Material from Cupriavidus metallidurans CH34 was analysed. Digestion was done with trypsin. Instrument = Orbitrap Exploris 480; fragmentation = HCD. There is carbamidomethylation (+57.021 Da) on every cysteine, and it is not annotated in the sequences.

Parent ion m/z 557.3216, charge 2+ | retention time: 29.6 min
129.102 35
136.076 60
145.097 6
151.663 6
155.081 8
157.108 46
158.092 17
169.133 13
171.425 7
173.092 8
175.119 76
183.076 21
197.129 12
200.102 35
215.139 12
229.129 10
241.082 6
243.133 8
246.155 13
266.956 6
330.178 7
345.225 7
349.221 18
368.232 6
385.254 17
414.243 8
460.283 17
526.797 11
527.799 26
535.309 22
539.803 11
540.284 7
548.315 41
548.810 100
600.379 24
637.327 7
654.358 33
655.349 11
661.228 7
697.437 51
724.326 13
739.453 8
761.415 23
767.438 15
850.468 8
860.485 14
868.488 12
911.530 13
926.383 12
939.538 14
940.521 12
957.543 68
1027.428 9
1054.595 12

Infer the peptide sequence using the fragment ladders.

At charge 2+, a precursor m/z of 557.3216 gives a neutral mass of 1112.629 Da.

y ladder (C-terminus first), start = water + proton (19.018):
y1 175.119: +156.101 = R
y2 246.155: +71.036 = A
y4 460.283: +214.128 = a gap (could be L/I + T, in either order)
y(n) 761.415: +301.132 = a gap that this step does not resolve
y(n) 860.485: +99.070 = V
y(n) 957.543: +97.058 = P
The last y ion falls 156.09 short of MH+, which corresponds to R

b ladder from the N-terminus, baseline proton = 1.007:
b(n) 654.358: +653.351 = a gap that this step does not resolve
b(n) 767.438: +113.080 = L/I
b(n) 868.488: +101.050 = T
b(n) 939.538: +71.050 = A
Subtract the last b ion from the whole peptide (MH+, less water): 156.09 = R

Combined: RPV[301.132 Da]LTAR. These steps give only the mass of each gap. L is written for L/I.

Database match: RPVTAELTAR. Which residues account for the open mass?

301.132 = TAE (calculated 301.127)
Whole peptide: calculated 1112.630 Da, measured 1112.629.

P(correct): 99%
Peaks accounted for:
- prec-NH3(2+), 548.81
- y1, 175.12
- y9, 957.54
- y1-H2O, 157.11
- prec-H2O(2+), 548.32
- b6, 654.36
- y7, 761.42
- y4, 460.28
- y1-NH3, 158.09
- b7, 767.44
- y8, 860.49
- b9, 939.54
- internal PV-CO, 169.13
- a9, 911.53
- y2, 246.16
- y9-NH3, 940.52
- b8, 868.49
- internal LT, 215.14
- internal PV, 197.13
- y2-NH3, 229.13
- internal EL, 243.13
- b8-H2O, 850.47
- internal TA-H2O, 155.08
- internal TA, 173.09
- b6-NH3, 637.33
- y3-NH3, 330.18
- internal TA-CO, 145.10